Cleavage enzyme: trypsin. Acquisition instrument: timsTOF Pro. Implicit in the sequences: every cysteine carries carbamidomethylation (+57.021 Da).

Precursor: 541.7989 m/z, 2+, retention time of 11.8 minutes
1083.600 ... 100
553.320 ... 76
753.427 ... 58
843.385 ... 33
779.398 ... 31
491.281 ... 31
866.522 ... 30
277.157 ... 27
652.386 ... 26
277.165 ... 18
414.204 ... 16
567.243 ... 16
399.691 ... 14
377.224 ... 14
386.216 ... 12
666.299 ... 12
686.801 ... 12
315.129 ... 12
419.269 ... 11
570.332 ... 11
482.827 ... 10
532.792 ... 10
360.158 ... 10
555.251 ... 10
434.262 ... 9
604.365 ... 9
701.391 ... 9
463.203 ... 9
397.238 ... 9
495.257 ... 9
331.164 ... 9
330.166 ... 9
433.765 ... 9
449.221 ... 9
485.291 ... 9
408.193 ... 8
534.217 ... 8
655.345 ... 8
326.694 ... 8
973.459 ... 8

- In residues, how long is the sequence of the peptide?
  The peptide has 10 residues.

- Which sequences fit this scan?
  1. TDLTVHGLAR: 0.99

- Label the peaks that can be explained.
  y5 at 553.320 | y7 at 753.427 | y9^2 at 491.281 | y8 at 866.522 | y6 at 652.386 | y5^2 at 277.165 | y7^2 at 377.224 | precursor-H2O^2 at 532.792 | y8^2 isotope at 434.262 | b3 at 330.166 | y8^2 at 433.765 | y6^2 at 326.694

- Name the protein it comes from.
  Arginine metabolism regulation protein II (ARG81, P05085), residues 385 to 394.

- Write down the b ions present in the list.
  b3.